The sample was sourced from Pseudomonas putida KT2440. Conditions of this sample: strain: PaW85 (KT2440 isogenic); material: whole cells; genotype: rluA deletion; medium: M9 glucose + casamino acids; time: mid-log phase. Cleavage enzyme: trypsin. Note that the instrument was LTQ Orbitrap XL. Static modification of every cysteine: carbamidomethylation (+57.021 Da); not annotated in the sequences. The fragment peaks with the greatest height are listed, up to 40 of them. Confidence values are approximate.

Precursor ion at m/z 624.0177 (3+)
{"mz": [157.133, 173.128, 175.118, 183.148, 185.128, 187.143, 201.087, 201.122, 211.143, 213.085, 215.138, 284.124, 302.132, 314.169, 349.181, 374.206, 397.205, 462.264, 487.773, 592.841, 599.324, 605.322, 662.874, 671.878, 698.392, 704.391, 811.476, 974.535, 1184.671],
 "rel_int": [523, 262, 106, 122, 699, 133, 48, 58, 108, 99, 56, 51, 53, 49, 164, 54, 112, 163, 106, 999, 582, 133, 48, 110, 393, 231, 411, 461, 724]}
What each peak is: a2 157.133, int(IS-CO) 173.128, y1 175.118, int(PL-CO) 183.148, b2 185.128, int(TL-CO) 187.143, int(AE) 201.087, int(IS) 201.122, int(PL) 211.143, int(TL) 215.138, int(AET-H2O) 284.124, int(AET) 302.132, b3 314.169, y3 349.181, int(PLY) 374.206, b4-H2O 397.205, y4 462.264, y8++ 487.773, y10++ 592.841, y5 599.324, y12-H2O++ 662.874, y12++ 671.878, y6 698.392, y7 811.476, y8 974.535, y10 1184.671
Proposed peptides:
- IAETLGTPLYLVHISSR	99%
Modified residues: none
Molecular formula: C85H140N22O25
Theoretical neutral mass: 1869.0360 Da
Precursor mass error: -2.5 ppm
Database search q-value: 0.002
Protein: D-hydantoinase/dihydropyrimidinase (pydB, A0A140FWK2)
Protein positions: 227-243
Taxon: Pseudomonas putida
Precursor neutral mass: 1869.031 Da
Stretches of unproven order: I1-A2, T4-L5, G6-T7, P8-L9